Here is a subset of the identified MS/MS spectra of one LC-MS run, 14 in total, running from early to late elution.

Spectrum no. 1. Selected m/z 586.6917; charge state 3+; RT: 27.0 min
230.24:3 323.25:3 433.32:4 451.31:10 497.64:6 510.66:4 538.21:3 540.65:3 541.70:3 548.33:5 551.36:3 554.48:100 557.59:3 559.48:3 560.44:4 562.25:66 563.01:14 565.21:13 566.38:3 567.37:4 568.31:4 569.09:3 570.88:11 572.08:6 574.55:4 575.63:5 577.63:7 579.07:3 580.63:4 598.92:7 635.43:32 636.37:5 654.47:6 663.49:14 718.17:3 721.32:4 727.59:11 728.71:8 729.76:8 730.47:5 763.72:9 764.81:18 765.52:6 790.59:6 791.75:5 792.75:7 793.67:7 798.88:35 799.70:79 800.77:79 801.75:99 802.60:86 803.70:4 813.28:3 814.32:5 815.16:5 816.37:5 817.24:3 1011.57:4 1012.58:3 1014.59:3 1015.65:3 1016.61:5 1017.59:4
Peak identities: [(451.31, "y1+ +K[+304.2071]"), (538.21, "y2+ +S"), (635.43, "y3+ +P"), (598.92, "y5++ +K[+304.2071]E"), (663.49, "y6++ +E"), (562.25, "b2+ or b4++"), (636.37, "y3+ isotope")]
Putative peptide: [+304.2071]-QEK[+304.2071]EPSK[+304.2071] (90%)
Share of listed intensity explained: 15%; Backbone bonds with an ion: 5 of 6

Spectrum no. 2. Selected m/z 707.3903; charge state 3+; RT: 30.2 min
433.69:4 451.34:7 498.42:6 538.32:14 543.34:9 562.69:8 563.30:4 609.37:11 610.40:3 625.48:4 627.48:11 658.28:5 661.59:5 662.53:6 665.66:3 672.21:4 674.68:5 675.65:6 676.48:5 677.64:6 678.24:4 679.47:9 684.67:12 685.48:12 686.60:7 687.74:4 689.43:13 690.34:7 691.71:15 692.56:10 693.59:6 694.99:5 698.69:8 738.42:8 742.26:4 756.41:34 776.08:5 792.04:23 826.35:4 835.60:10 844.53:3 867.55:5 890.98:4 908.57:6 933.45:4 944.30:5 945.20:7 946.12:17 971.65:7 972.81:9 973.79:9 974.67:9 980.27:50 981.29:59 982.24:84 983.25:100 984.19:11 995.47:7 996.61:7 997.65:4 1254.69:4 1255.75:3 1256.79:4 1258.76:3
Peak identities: [(451.34, "y1+ +K[+304.2071]"), (538.32, "y2+ +S"), (609.37, "y3+ +A"), (738.42, "y4+ +E"), (867.55, "y5+ +E"), (996.61, "y6+ +E"), (1254.69, "y8+ +EE"), (995.47, "b3+ +[+304.2071]-K[+304.2071]EE"), (627.48, "b5++ +EE"), (691.71, "b6++ +E"), (756.41, "b7++ +E"), (792.04, "b8++ +A"), (835.60, "b9++ +S"), (610.40, "y3+ isotope"), (997.65, "y6+ isotope"), (1255.75, "y8+ isotope")]
Putative peptide: [+304.2071]-K[+304.2071]EEEEEEASK[+304.2071] (99%)
Share of listed intensity explained: 22%; Backbone bonds with an ion: 8 of 9

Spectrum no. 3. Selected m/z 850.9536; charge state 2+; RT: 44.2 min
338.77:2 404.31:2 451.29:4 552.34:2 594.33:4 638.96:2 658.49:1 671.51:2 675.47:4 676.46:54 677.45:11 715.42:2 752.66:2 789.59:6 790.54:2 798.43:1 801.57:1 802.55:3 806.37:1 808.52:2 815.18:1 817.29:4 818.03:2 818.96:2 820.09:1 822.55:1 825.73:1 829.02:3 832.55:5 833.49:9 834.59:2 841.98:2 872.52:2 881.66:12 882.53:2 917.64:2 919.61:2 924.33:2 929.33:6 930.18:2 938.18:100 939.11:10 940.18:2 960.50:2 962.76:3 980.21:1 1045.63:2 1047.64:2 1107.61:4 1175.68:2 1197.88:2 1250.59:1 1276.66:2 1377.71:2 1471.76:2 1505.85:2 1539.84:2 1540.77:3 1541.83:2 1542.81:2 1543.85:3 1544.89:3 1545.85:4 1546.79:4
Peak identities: [(802.55, "y4+"), (1107.61, "y7+ +FGT"), (594.33, "b3+ +[+304.2071]-SSD"), (881.66, "b6-H2O+"), (841.98, "precursor-H2O++"), (882.53, "b6-H2O+ isotope")]
Putative peptide: [+304.2071]-SSDFGTSYTK[+304.2071] (90%)
Share of listed intensity explained: 8%; Backbone bonds with an ion: 2 of 9

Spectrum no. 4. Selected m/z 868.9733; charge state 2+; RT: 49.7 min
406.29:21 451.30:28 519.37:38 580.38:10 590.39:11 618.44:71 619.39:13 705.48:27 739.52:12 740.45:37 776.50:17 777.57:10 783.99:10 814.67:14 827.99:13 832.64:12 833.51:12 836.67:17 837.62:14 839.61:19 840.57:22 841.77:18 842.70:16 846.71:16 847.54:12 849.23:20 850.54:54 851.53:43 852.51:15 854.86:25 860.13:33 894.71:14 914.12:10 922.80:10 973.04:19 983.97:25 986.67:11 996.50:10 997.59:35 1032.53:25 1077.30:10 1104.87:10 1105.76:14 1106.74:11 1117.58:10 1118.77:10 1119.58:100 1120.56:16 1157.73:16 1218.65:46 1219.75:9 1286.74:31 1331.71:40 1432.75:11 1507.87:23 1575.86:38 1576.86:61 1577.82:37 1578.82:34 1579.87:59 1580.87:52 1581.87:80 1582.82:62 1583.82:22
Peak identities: [(451.30, "y1+ +K[+304.2071]"), (580.38, "y2+ +E"), (740.45, "y3+ +C[+57.0215]"), (1032.53, "y5+ +YE"), (1119.58, "y6+ +S"), (1218.65, "y7+ +V"), (1331.71, "y8+ +L"), (406.29, "b1+ +[+304.2071]-T"), (519.37, "b2+ +L"), (618.44, "b3+ +V"), (705.48, "b4+ +S"), (997.59, "b6+ +YE"), (1157.73, "b7+ +C[+57.0215]"), (1286.74, "b8+ +E"), (850.54, "b5-H2O+"), (590.39, "a3+"), (840.57, "a5+"), (860.13, "precursor-H2O++"), (619.39, "b3+ isotope"), (1120.56, "y6+ isotope"), (1219.75, "y7+ isotope")]
Putative peptide: [+304.2071]-TLVSYEC[+57.0215]EK[+304.2071] (99%)
Share of listed intensity explained: 42%; Backbone bonds with an ion: 7 of 8

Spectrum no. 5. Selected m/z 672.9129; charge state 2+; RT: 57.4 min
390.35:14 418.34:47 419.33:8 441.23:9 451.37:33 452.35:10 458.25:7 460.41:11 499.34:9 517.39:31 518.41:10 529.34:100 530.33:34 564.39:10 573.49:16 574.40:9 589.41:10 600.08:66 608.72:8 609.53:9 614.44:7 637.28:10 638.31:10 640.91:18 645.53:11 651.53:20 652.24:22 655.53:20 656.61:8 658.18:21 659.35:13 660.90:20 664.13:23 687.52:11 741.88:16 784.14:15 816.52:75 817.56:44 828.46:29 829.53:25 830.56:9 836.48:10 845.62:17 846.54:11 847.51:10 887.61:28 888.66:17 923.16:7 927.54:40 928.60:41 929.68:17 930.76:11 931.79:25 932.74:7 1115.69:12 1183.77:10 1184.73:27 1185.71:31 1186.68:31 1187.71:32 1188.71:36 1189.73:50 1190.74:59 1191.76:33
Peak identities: [(458.25, "y4+"), (529.34, "y5+ +A"), (828.46, "y8+ +GLE"), (927.54, "y9+ +V"), (418.34, "b1+ +[+304.2071]-L"), (517.39, "b2+ +V"), (574.40, "b3+ +G"), (687.52, "b4+ +L"), (816.52, "b5+ +E"), (887.61, "b6+ +A"), (441.23, "y4-NH3+"), (499.34, "b2-H2O+"), (390.35, "a1+"), (664.13, "precursor-H2O++"), (419.33, "b1+ isotope"), (518.41, "b2+ isotope"), (530.33, "y5+ isotope"), (817.56, "b5+ isotope"), (888.66, "b6+ isotope")]
Putative peptide: [+304.2071]-LVGLEAPSVR (99%)
Share of listed intensity explained: 38%; Backbone bonds with an ion: 6 of 9

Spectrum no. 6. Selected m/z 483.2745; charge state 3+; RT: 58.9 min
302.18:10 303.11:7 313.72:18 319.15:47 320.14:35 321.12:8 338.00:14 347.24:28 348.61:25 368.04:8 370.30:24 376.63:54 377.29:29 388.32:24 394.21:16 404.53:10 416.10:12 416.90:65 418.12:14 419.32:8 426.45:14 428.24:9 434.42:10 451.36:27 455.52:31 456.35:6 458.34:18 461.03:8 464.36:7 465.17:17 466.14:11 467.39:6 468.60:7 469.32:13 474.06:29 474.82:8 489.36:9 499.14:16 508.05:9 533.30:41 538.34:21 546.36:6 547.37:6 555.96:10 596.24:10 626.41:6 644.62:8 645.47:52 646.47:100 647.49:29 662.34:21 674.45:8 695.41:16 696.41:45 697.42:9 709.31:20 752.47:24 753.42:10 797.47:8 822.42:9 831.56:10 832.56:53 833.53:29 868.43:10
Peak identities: [(451.36, "y1+ +K[+304.2071]"), (538.34, "y2+ +S"), (377.29, "y4++ +TN"), (695.41, "b3+ +[+304.2071]-QDF"), (455.52, "b5++ +TN")]
Putative peptide: [+304.2071]-QDFTNSK[+304.2071] (85%)
Share of listed intensity explained: 10%; Backbone bonds with an ion: 3 of 6

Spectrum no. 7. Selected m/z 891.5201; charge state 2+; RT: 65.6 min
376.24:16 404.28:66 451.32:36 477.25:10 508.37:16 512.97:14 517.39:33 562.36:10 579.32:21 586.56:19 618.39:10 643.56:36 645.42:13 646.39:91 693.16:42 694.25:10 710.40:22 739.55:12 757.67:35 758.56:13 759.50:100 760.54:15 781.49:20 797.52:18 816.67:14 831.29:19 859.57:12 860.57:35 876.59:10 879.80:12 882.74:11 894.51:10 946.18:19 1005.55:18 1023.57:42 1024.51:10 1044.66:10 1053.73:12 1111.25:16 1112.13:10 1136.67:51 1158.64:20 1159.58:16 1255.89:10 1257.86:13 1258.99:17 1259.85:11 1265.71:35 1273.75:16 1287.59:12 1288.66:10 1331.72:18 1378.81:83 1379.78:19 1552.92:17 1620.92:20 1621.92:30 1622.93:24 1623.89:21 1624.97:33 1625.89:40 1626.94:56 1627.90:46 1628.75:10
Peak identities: [(451.32, "y1+ +K[+304.2071]"), (579.32, "y2+ +Q"), (710.40, "y3+ +M"), (797.52, "y4+ +S"), (894.51, "y5+ +P"), (1023.57, "y6+ +E"), (1136.67, "y7+ +L"), (1265.71, "y8+ +E"), (1378.81, "y9+ +L"), (404.28, "b1+ +[+304.2071]-V"), (517.39, "b2+ +L"), (646.39, "b3+ +E"), (759.50, "b4+ +L"), (1331.72, "b9+"), (562.36, "y2-NH3+"), (1005.55, "y6-H2O+"), (376.24, "a1+"), (618.39, "a3+"), (1044.66, "a7+"), (882.74, "precursor-H2O++"), (760.54, "b4+ isotope"), (1024.51, "y6+ isotope"), (1379.78, "y9+ isotope")]
Putative peptide: [+304.2071]-VLELEPSMQK[+304.2071] (99%)
Share of listed intensity explained: 48%; Backbone bonds with an ion: 9 of 9

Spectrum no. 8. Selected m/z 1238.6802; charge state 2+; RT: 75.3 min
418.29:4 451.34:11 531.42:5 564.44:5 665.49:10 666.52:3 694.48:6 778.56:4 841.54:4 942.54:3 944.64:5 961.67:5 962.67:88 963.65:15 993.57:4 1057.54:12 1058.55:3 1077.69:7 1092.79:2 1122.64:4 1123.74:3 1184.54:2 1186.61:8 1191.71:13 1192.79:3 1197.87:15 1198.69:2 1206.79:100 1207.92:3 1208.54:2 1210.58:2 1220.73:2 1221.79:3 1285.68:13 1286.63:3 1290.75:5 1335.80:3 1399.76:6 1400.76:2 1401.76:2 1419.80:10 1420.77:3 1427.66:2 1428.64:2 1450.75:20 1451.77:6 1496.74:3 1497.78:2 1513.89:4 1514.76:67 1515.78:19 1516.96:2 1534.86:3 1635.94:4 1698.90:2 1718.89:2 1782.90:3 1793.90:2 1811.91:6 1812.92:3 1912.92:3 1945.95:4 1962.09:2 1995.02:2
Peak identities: [(451.34, "y1+ +K[+304.2071]"), (564.44, "y2+ +I"), (665.49, "y3+ +T"), (778.56, "y4+ +L"), (962.67, "y6+ +PS"), (1077.69, "y7+ +D"), (1191.71, "y8+ +N"), (1290.75, "y9+ +V"), (1419.80, "y10+ +E"), (1534.86, "y11+ +D"), (1635.94, "y12+ +T"), (1782.90, "y13+ +M[+15.9949]"), (1945.95, "y14+ +Y"), (418.29, "b1+ +[+304.2071]-I"), (531.42, "b2+ +L"), (694.48, "b3+ +Y"), (841.54, "b4+ +M[+15.9949]"), (942.54, "b5+ +T"), (1057.54, "b6+ +D"), (1186.61, "b7+ +E"), (1285.68, "b8+ +V"), (1399.76, "b9+ +N"), (1514.76, "b10+ +D"), (1698.90, "b12+ +PS"), (1811.91, "b13+ +L"), (1912.92, "b14+ +T"), (944.64, "y6-H2O+"), (1401.76, "y10-H2O+"), (1496.74, "b10-H2O+"), (1793.90, "b13-H2O+"), (963.65, "y6+ isotope"), (1058.55, "b6+ isotope"), (1192.79, "y8+ isotope"), (1286.63, "b8+ isotope"), (1400.76, "b9+ isotope"), (1420.77, "y10+ isotope"), (1515.78, "b10+ isotope"), (1812.92, "b13+ isotope")]
Putative peptide: [+304.2071]-ILYM[+15.9949]TDEVNDPSLTIK[+304.2071] (99%)
Share of listed intensity explained: 65%; Backbone bonds with an ion: 14 of 15

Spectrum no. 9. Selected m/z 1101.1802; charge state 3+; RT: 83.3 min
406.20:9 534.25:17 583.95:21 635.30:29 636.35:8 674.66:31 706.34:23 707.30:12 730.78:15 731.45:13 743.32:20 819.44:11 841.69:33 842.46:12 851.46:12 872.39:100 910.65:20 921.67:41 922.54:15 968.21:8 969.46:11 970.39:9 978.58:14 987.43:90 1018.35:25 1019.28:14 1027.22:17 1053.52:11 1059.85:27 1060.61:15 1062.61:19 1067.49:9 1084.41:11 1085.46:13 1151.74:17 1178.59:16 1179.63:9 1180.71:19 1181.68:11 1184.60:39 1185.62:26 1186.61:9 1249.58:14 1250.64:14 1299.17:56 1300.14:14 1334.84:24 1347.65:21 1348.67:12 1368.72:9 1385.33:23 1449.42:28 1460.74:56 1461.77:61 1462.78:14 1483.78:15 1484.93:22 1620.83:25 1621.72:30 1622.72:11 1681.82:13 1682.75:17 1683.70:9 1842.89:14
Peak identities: [(406.20, "y3+ +AC[+57.0215]R"), (534.25, "y5+ +GA"), (635.30, "y6+ +T"), (706.34, "y7+ +A"), (819.44, "y8+ +L"), (1178.59, "y11+ +C[+57.0215]AQ"), (1249.58, "y12+ +A"), (1681.82, "y16+"), (841.69, "y16++"), (921.67, "y17++ +C[+57.0215]"), (1059.85, "y19++ +YI"), (1184.60, "b8+"), (1460.74, "b10+ +YI"), (1620.83, "b11+ +C[+57.0215]"), (1027.22, "b15++"), (1062.61, "b16++ +A"), (851.46, "b5-H2O+"), (1053.52, "b7-H2O+ or b16-H2O++"), (1347.65, "b9+ or y24++"), (636.35, "y6+ isotope"), (707.30, "y7+ isotope"), (1179.63, "y11+ isotope"), (1185.62, "b8+ isotope"), (1461.77, "b10+ isotope"), (1621.72, "b11+ isotope")]
Putative peptide: [+304.2071]-ESSNFDSIYIC[+57.0215]PSTFAC[+57.0215]AQLATGAAC[+57.0215]R (90%)
Share of listed intensity explained: 42%; Backbone bonds with an ion: 10 of 26

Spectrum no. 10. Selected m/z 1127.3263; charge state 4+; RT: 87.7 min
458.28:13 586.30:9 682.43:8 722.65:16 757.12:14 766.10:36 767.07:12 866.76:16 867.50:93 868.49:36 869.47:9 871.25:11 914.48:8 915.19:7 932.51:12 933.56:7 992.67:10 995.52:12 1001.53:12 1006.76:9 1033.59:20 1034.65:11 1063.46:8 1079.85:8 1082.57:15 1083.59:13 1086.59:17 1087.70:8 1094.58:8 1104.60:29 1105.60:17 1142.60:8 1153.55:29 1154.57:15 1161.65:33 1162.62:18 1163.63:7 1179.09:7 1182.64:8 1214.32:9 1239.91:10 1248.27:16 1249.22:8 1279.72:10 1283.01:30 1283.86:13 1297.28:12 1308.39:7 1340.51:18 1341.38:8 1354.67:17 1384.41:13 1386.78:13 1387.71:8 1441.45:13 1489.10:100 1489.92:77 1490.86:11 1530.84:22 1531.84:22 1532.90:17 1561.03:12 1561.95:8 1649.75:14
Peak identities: [(458.28, "y4+"), (586.30, "y5+ +Q"), (867.50, "y8+ +PAL"), (995.52, "y9+ +Q"), (1082.57, "y10+ +S"), (1153.55, "y11+ +A"), (757.12, "y14++ +M[+15.9949]LV"), (1006.76, "y19++"), (1063.46, "y20++ +I"), (1283.01, "y24++"), (1340.51, "y25++ +D"), (1489.10, "y28++ +PLS"), (1561.03, "y30++ +GS"), (682.43, "b3+ +[+304.2071]-YTL"), (932.51, "b5+ +SY"), (1033.59, "b6+ +T"), (1104.60, "b7+ +A"), (1161.65, "b8+ +G"), (1386.78, "b10+ +PQ"), (1530.84, "b12+ +GS"), (766.10, "b12++"), (1248.27, "b21++"), (1384.41, "b24++ +TGN"), (1441.45, "b25++ +N"), (1086.59, "b7-H2O+"), (1182.64, "b20-H2O++"), (868.49, "y8+ isotope"), (933.56, "b5+ isotope"), (1034.65, "b6+ isotope"), (1083.59, "y10+ isotope"), (1087.70, "b7-H2O+ isotope"), (1105.60, "b7+ isotope"), (1154.57, "y11+ isotope"), (1162.62, "b8+ isotope"), (1387.71, "b10+ isotope")]
Putative peptide: [+304.2071]-YTLSYTAGPQGSPLSDPDVQITGNNIM[+15.9949]LVASQPALQGPER (90%)
Share of listed intensity explained: 66%; Backbone bonds with an ion: 20 of 39

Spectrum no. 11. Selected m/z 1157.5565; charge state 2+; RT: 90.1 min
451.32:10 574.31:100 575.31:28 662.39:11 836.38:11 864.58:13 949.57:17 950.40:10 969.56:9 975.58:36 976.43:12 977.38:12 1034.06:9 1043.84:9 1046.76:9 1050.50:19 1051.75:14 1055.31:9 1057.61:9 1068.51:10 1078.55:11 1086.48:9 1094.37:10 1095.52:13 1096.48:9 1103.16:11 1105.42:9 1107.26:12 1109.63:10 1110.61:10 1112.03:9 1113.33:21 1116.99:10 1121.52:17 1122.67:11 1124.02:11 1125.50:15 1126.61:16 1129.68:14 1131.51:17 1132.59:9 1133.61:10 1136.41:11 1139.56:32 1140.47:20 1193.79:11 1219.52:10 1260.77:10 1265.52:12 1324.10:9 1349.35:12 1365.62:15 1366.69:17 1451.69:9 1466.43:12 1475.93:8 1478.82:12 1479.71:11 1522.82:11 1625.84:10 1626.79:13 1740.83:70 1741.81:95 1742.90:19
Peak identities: [(574.31, "y5+"), (836.38, "y7+ +FD"), (949.57, "y8+ +L"), (1078.55, "y9+ +E"), (864.58, "b5+"), (1050.50, "b6+ +W"), (1365.62, "b8+ +WE"), (1478.82, "b9+ +L"), (1625.84, "b10+ +F"), (1740.83, "b11+ +D"), (1219.52, "b7-NH3+"), (575.31, "y5+ isotope"), (950.40, "y8+ isotope"), (1479.71, "b9+ isotope")]
Putative peptide: [+304.2071]-TSENQWWELFDPNTSR (90%)
Share of listed intensity explained: 32%; Backbone bonds with an ion: 7 of 15

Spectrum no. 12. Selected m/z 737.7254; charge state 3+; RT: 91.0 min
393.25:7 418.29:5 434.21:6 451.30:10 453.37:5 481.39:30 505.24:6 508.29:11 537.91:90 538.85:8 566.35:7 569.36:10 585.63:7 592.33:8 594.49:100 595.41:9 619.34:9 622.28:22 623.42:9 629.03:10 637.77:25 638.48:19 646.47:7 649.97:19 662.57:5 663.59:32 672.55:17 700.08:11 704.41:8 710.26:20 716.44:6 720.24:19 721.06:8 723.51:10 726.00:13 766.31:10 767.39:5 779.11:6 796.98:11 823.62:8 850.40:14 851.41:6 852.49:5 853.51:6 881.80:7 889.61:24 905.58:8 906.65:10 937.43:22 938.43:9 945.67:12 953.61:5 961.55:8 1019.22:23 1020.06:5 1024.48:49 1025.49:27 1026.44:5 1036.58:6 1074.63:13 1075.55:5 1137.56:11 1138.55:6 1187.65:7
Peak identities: [(393.25, "y3+ +AFR"), (508.29, "y4+ +D"), (622.28, "y5+ +N"), (850.40, "y7+ +ID"), (937.43, "y8+ +S"), (1024.48, "y9+ +S"), (1137.56, "y10+ +I"), (569.36, "y10++"), (418.29, "b1+ +[+304.2071]-I"), (646.47, "b3+ +DL"), (961.55, "b6+ +SNN"), (481.39, "b6++"), (1074.63, "b7+ +L"), (537.91, "b7++"), (1187.65, "b8+ +I"), (594.49, "b8++"), (637.77, "b9++ +S"), (945.67, "b15++"), (1019.22, "b16++ +F"), (629.03, "b9-H2O++"), (672.55, "b10-H2O++"), (505.24, "a2+"), (623.42, "y5+ isotope"), (851.41, "y7+ isotope"), (938.43, "y8+ isotope"), (1025.49, "y9+ isotope"), (1075.55, "b7+ isotope"), (1138.55, "y10+ isotope")]
Putative peptide: [+304.2071]-IDLSNNLISSIDNDAFR (99%)
Share of listed intensity explained: 61%; Backbone bonds with an ion: 12 of 16

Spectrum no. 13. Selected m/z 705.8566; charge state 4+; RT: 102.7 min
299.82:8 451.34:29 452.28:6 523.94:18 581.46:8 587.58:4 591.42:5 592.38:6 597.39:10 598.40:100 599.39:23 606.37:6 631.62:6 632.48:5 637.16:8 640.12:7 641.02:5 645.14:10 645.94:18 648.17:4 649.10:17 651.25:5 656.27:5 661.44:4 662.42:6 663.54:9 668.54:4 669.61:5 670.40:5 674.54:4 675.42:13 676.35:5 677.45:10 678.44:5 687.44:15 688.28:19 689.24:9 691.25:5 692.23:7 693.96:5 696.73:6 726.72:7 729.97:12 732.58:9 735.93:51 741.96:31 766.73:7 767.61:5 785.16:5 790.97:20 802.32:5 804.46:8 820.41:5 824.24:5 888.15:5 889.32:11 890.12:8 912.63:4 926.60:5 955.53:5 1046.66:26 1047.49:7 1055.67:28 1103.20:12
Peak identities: [(451.34, "y1+ +K[+304.2071]"), (598.40, "y2+ +F"), (912.63, "y5+ +NSI"), (645.14, "y8++ +NMM"), (888.15, "y12++"), (675.42, "b3+ +[+304.2071]-ELQ"), (804.46, "b4+ +E"), (523.94, "b6++ +NQ"), (645.94, "b8++ +DE"), (889.32, "b12++"), (1055.67, "b15++ +MNS"), (1103.20, "b16-H2O++"), (581.46, "y2-NH3+ or b7++"), (1046.66, "b6+ or b15-H2O++"), (452.28, "y1+ isotope"), (599.39, "y2+ isotope"), (676.35, "b3+ isotope")]
Putative peptide: [+304.2071]-ELQENQDEIENMMNSIFK[+304.2071] (85%); else [+304.2071]-ELQENQDEIENM[+15.9949]MNAIFK[+304.2071] (5%)
Share of listed intensity explained: 44%; Backbone bonds with an ion: 10 of 17

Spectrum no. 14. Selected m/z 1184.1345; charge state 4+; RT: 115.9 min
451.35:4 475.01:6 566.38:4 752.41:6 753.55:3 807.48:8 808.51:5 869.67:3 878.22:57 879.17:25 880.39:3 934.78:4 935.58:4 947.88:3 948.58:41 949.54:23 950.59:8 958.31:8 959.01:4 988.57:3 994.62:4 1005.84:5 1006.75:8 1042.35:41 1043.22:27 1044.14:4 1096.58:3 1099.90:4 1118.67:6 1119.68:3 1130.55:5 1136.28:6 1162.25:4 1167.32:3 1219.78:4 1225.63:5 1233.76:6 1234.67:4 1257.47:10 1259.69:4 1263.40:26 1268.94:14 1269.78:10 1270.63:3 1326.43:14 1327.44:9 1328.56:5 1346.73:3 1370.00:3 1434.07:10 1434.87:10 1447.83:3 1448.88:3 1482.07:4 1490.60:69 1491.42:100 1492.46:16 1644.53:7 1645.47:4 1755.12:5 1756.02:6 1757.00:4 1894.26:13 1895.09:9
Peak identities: [(451.35, "y1+ +K[+304.2071]"), (566.38, "y2+ +D"), (752.41, "y4+ +SV"), (948.58, "y6+ +PV"), (475.01, "y6++"), (1118.67, "y8+ +GI"), (1233.76, "y9+ +D"), (1346.73, "y10+ +I"), (1447.83, "y11+ +T"), (1755.12, "y14+ +PPL"), (934.78, "y15++ +L"), (1326.43, "y22++"), (958.31, "b15++"), (1006.75, "b16++ +P"), (1042.35, "b17++ +A"), (1434.07, "b24++"), (1490.60, "b25++ +L"), (1259.69, "b21-H2O++"), (878.22, "y14++ or b5+"), (1268.94, "b21++ or y21-H2O++"), (753.55, "y4+ isotope"), (949.54, "y6+ isotope"), (1119.68, "y8+ isotope"), (1234.67, "y9+ isotope"), (1448.88, "y11+ isotope"), (1756.02, "y14+ isotope")]
Putative peptide: [+304.2071]-SMILEDLESALAEHAPAPQEVNSELPPLTIDGIPVSVDK[+304.2071] (90%)
Share of listed intensity explained: 49%; Backbone bonds with an ion: 13 of 38

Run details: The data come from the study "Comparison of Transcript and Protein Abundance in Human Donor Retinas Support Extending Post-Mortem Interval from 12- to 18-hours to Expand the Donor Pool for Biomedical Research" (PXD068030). The analysed material came from Homo sapiens. Recorded for this sample: material: retina (macular punch inferior to fovea); mixed in multiplex: post-mortem interval 12 h and 18 h, 7 donors; fraction: high pH fraction 27% acetonitrile. For digestion, trypsin was used. Fragmentation by CID; spectra measured on Orbitrap Eclipse. Fragment tolerance: 0.5 m/z.